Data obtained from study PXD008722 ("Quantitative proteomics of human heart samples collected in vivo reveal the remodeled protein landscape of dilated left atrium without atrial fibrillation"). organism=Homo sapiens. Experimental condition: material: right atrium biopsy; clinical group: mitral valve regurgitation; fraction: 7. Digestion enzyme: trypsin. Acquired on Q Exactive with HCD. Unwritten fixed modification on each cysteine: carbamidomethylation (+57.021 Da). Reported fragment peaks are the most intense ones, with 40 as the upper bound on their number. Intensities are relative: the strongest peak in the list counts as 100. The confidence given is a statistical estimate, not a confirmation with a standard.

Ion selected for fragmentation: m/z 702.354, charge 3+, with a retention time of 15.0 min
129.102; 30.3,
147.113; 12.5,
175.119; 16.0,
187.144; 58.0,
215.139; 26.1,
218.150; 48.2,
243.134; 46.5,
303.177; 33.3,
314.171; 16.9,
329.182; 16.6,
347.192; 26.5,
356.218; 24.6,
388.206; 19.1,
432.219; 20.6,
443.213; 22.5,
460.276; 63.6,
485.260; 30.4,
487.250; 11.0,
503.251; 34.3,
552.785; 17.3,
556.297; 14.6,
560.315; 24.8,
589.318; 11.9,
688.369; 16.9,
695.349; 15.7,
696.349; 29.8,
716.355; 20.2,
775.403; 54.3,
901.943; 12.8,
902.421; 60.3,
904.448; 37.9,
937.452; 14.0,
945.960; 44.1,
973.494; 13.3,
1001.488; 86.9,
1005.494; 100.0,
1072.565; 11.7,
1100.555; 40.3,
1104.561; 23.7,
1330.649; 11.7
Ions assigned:
ion	m/z
y1 +R	175.12
y2 +Q	303.18
y3 +E	432.22
y4 +K	560.32
y5 +Q	688.37
y6 +S	775.40
y6^2	388.21
y7 +E	904.45
y8 +T	1005.49
y8^2	503.25
y9 +V	1104.56
y9^2	552.79
y12^2 +GEV	695.35
y16^2	945.96
b2 +TI	215.14
b6	716.36
b8 +GE	902.42
b9 +V	1001.49
b10 +V	1100.56
b12 +TE	1330.65
b16^2	901.94
y16-NH3^2	937.45
a2	187.14
a9	973.49
a10	1072.57
p-H2O^3	696.35
int IE	243.13
Top hit: TIETRN[Deamidated]GEVVTESQKEQR
ID confidence: 90%
Modifications: deamidation on N6
Molecular formula: C85H145N27O35
Monoisotopic mass: 2104.0396 Da
Matched intensity: 73%
Cleavages seen: 12 of 17
Protein: Peripherin (PRPH, P41219)
Protein positions: 442-459
Taxon: Homo sapiens
Observed mass: 2104.040 Da